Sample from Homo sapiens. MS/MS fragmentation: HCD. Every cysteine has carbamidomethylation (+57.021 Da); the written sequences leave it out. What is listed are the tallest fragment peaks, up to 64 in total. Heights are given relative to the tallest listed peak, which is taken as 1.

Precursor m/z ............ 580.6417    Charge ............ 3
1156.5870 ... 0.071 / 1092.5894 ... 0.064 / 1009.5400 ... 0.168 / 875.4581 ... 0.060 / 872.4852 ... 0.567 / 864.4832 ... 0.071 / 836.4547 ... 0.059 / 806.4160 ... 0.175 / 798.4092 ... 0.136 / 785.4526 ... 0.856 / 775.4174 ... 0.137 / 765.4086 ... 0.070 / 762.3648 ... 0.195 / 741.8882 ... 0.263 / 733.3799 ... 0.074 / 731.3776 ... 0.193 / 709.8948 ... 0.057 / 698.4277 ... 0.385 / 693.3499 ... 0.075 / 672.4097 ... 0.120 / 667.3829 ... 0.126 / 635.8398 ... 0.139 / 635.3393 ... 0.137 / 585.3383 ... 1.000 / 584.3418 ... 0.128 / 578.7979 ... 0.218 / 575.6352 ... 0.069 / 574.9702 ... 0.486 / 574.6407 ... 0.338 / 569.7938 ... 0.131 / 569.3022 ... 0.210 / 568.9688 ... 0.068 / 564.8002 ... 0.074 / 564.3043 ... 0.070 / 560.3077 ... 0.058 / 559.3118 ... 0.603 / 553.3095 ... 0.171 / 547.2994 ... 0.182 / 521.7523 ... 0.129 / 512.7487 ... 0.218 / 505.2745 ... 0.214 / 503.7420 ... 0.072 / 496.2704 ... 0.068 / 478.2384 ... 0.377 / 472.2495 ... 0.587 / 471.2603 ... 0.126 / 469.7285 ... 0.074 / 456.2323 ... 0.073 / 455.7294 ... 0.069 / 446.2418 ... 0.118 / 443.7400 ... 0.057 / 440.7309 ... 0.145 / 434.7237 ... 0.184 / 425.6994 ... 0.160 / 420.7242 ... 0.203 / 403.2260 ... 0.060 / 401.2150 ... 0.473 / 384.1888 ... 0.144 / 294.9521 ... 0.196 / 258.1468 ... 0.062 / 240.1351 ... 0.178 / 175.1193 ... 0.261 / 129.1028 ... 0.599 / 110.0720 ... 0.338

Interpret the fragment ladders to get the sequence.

Precursor record: m/z 580.6417 | charge 3+ | neutral mass 1738.903 Da.

y series, read from the C-terminus, starting from water plus a proton (19.018):
y1 175.1193: +156.1015 = R
y3 401.2150: +226.0957 = possibly E + P
y4 472.2495: +71.0345 = A
y5 585.3383: +113.0888 = L/I
y6 698.4277: +113.0894 = L/I
y7 785.4526: +87.0249 = S
y8 872.4852: +87.0326 = S
y9 1009.5400: +137.0548 = H
y10 1156.5870: +147.0470 = M(+15.99)
Gap from the last y ion to MH+: 583.32 = an unresolved gap

b series, read from the N-terminus, beginning at a proton (1.007):
b2 258.1468: +257.1395 = possibly E + K, or R + T
b4 471.2603: +213.1135 = possibly G + R, or N + V
b5 584.3418: +113.0815 = L/I
b6 731.3776: +147.0358 = M(+15.99)

The steps fix <gap 257.1395><gap 213.1135>LM[Oxidation]HSSLLA<gap 226.0957>R, where a mass stands for residues that they leave open. L = Leu or Ile.

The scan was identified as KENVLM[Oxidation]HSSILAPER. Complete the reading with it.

KE weighs 257.138, for the gap of 257.1395.
NV weighs 213.111, for the gap of 213.1135.
PE weighs 226.095, for the gap of 226.0957.
Calculated mass 1738.904 Da; observed 1738.903 Da.

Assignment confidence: almost certain
Annotation:
- imm H, 110.0720
- y1, 175.1193
- b2-H2O, 240.1351
- b2, 258.1468
- y3-NH3, 384.1888
- y3, 401.2150
- b7 2+, 434.7237
- b8-NH3 2+, 469.7285
- b4, 471.2603
- y4, 472.2495
- b8 2+, 478.2384
- y9-H2O 2+, 496.2704
- y9 2+, 505.2745
- b9-H2O 2+, 512.7487
- b9 2+, 521.7523
- parent-CH4SO 3+, 559.3118
- y10-H2O 2+, 569.7938
- parent-H2O 3+, 574.6407
- parent-NH3 3+, 574.9702
- y10 2+, 578.7979
- b5, 584.3418
- y5, 585.3383
- y11 2+, 635.3393
- y11 2+ 13C, 635.8398
- b6-CH4SO, 667.3829
- y6, 698.4277
- y13-CH4SO 2+, 709.8948
- b6, 731.3776
- y13-NH3 2+, 733.3799
- y13 2+, 741.8882
- y7, 785.4526
- y14 2+, 806.4160
- y8, 872.4852
- y9, 1009.5400
- y10-CH4SO, 1092.5894
- y10, 1156.5870